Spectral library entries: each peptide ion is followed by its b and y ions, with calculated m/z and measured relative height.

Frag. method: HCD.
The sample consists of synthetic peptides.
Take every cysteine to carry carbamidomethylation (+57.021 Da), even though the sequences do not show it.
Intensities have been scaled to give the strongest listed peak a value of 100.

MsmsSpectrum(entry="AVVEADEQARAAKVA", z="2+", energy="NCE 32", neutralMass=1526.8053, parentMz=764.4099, peak_list=[(171.113, 100, "b2"), (189.123, 13, "y2"), (270.181, 51, "b3"), (317.218, 18, "y3"), (388.255, 4, "y4"), (399.224, 31, "b4"), (459.293, 3, "y5"), (470.261, 8, "b5"), (472.270, 2, "y9++"), (535.267, 6, "b10++"), (565.302, 12, "y11++"), (570.786, 8, "b11++"), (585.288, 28, "b6"), (606.304, 3, "b12++"), (615.394, 16, "y6"), (629.823, 20, "y12++"), (670.352, 9, "b13++"), (679.357, 51, "y13++"), (686.431, 21, "y7"), (714.330, 4, "b7"), (719.886, 76, "b14++"), (728.891, 10, "y14++"), (814.489, 20, "y8"), (913.426, 3, "b9"), (943.532, 31, "y9"), (1058.559, 58, "y10"), (1069.527, 11, "b10"), (1129.596, 71, "y11"), (1140.564, 11, "b11"), (1211.601, 44, "b12"), (1258.639, 63, "y12"), (1339.696, 11, "b13"), (1357.707, 29, "y13")])

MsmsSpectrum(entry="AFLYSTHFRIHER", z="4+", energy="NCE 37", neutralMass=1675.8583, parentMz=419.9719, peak_list=[(175.119, 76, "y1"), (219.113, 19, "b2"), (304.162, 8, "y2"), (332.182, 5, "y7+++"), (355.706, 3, "y5++"), (365.865, 4, "y8+++"), (394.876, 2, "y9+++"), (429.241, 14, "y6++"), (441.220, 15, "y3"), (449.230, 3, "y10+++"), (497.770, 22, "y7++"), (548.294, 19, "y8++"), (554.305, 20, "y4"), (562.288, 4, "b9++"), (591.810, 100, "y9++"), (673.342, 82, "y10++"), (729.884, 8, "y11++"), (857.474, 2, "y6")])

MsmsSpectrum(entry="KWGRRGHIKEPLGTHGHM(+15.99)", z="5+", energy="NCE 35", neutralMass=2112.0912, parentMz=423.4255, peak_list=[(166.053, 69, "y1"), (249.100, 37, "y4++"), (289.138, 15, "y8+++"), (293.500, 4, "b7+++"), (299.624, 12, "y5++"), (303.112, 25, "y2"), (328.134, 23, "y6++"), (332.152, 11, "y9+++"), (360.134, 59, "y3"), (371.217, 4, "b6++"), (373.893, 18, "b9+++"), (374.850, 6, "y10+++"), (384.677, 21, "y7++"), (416.907, 66, "b10+++"), (433.203, 85, "y8++"), (439.746, 69, "b7++"), (449.258, 30, "b11+++"), (486.953, 9, "b12+++"), (496.288, 100, "b8++"), (497.193, 33, "y4"), (560.336, 57, "b9++"), (585.329, 6, "b15+++"), (598.240, 12, "y5"), (604.336, 8, "b16+++"), (624.857, 36, "b10++"), (655.262, 44, "y6"), (673.384, 10, "b11++"), (768.346, 16, "y7"), (865.398, 4, "y8")])

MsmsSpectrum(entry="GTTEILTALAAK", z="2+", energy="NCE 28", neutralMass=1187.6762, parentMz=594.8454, peak_list=[(147.113, 8, "y1"), (159.076, 12, "b2"), (218.150, 12, "y2"), (260.124, 3, "b3"), (289.187, 18, "y3"), (344.224, 1, "y7++"), (389.167, 27, "b4"), (400.766, 4, "y8++"), (402.271, 12, "y4"), (465.287, 1, "y9++"), (473.308, 21, "y5"), (502.251, 16, "b5"), (515.811, 11, "y10++"), (566.335, 1, "y11++"), (574.356, 63, "y6"), (615.335, 4, "b6"), (687.440, 100, "y7"), (716.383, 1, "b7"), (787.420, 1, "b8"), (800.524, 56, "y8"), (900.504, 1, "b9"), (929.567, 22, "y9"), (971.541, 1, "b10"), (1030.614, 13, "y10")])

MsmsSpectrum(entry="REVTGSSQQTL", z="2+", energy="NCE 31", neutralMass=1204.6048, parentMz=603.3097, peak_list=[(132.102, 17, "y1"), (233.150, 49, "y2"), (286.151, 5, "b2"), (315.664, 4, "b6++"), (359.180, 3, "b7++"), (361.208, 4, "y3"), (385.219, 19, "b3"), (423.209, 7, "b8++"), (486.267, 21, "b4"), (487.239, 15, "b9++"), (537.762, 22, "b10++"), (543.289, 22, "b5"), (630.321, 52, "b6"), (717.353, 50, "b7"), (845.411, 100, "b8"), (973.470, 75, "b9"), (1074.517, 7, "b10")])

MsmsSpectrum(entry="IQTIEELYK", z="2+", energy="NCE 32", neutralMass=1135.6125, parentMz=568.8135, peak_list=[(147.113, 10, "y1"), (242.150, 44, "b2"), (310.176, 22, "y2"), (343.198, 7, "b3"), (397.718, 2, "y6++"), (423.260, 16, "y3"), (456.282, 1, "b4"), (512.271, 1, "y8++"), (552.303, 15, "y4"), (681.345, 26, "y5"), (714.367, 1, "b6"), (794.429, 19, "y6"), (827.451, 1, "b7"), (895.477, 100, "y7"), (1023.536, 11, "y8")])

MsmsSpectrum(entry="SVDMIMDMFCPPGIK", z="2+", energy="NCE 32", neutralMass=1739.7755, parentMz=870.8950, peak_list=[(147.113, 3, "y1"), (187.108, 13, "b2"), (260.197, 1, "y2"), (302.135, 81, "b3"), (317.218, 3, "y3"), (414.271, 14, "y4"), (433.175, 20, "b4"), (511.324, 100, "y5"), (546.259, 5, "b5"), (598.269, 1, "y10++"), (671.354, 19, "y6"), (677.300, 1, "b6"), (792.327, 2, "b7"), (818.423, 13, "y7"), (923.367, 1, "b8"), (949.463, 13, "y8"), (1064.490, 24, "y9"), (1195.531, 44, "y10"), (1308.615, 12, "y11"), (1439.655, 2, "y12"), (1554.682, 5, "y13")])

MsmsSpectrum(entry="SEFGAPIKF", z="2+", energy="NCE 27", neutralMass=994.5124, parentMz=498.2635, peak_list=[(166.086, 16, "y1"), (217.082, 88, "b2"), (252.663, 1, "y4++"), (288.181, 1, "y5++"), (294.181, 29, "y2"), (364.150, 6, "b3"), (390.226, 15, "y7++"), (407.265, 1, "y3"), (415.724, 1, "b8++"), (421.172, 4, "b4"), (492.209, 6, "b5"), (504.318, 52, "y4"), (575.355, 11, "y5"), (589.262, 2, "b6"), (632.377, 48, "y6"), (702.346, 3, "b7"), (779.445, 100, "y7"), (830.441, 1, "b8"), (908.488, 1, "y8")])

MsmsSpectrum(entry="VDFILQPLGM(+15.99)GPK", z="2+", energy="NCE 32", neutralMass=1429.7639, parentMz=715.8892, peak_list=[(147.113, 1, "y1"), (215.103, 16, "b2"), (244.166, 2, "y2"), (301.187, 6, "y3"), (358.194, 2, "y7++"), (362.171, 68, "b3"), (475.255, 19, "b4"), (505.244, 11, "y5"), (588.339, 5, "b5"), (618.328, 4, "y6"), (715.381, 100, "y7"), (716.398, 56, "b6"), (843.439, 16, "y8"), (956.523, 36, "y9"), (1069.607, 6, "y10"), (1216.676, 1, "y11"), (1331.703, 1, "y12")])